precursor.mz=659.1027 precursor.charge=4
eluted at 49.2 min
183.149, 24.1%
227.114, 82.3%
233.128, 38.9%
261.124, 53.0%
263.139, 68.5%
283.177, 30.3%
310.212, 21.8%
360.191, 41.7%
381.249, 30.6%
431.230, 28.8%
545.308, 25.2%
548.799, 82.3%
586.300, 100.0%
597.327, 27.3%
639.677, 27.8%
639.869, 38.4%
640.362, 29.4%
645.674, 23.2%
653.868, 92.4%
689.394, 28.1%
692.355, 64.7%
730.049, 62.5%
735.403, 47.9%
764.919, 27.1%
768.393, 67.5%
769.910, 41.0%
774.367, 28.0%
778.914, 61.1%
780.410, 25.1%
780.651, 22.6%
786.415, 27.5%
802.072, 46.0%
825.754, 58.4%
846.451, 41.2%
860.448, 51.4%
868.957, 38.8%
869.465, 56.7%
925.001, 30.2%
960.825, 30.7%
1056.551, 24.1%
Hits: {"VRRVYTASYPIYSYKSIPYVAH": "90%"}
Elemental formula: C125H185N31O32
Protein: Uncharacterized protein (HERILL_LOCUS12711, A0A7R8YYK9)
Organism: Hermetia illucens
Observed mass: 2632.382 Da
Ion assignments:
ion	m/z
y(2)	227.114
y(5)	586.300
y(7)	786.415
b(9)(2+)	548.799
b(10)(2+)	597.327
b(11)(2+)	653.868
b(12)(2+)	735.403
b(13)(2+)	778.914
b(14)(2+)	860.448
b(16)(3+)	645.674
b(13)-H2O(2+)	769.910
int(YP-CO)	233.128
int(YP)	261.124
int(VY)	263.139
int(PYV)	360.191
int(PYVA)	431.230

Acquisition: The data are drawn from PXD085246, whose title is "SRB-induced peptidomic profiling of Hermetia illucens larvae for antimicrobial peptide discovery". Sample source (organism): Hermetia illucens. Sample details: material: whole larvae; time: fifth-instar larvae, 24 h after challenge; treatment: untreated control; extract: 8 M urea lysate, ultrafiltration filtrate (peptides). The peptides under study were measured in the absence of a protease digestion step. The instrument in this experiment was Q Exactive HF-X; ions were fragmented by HCD.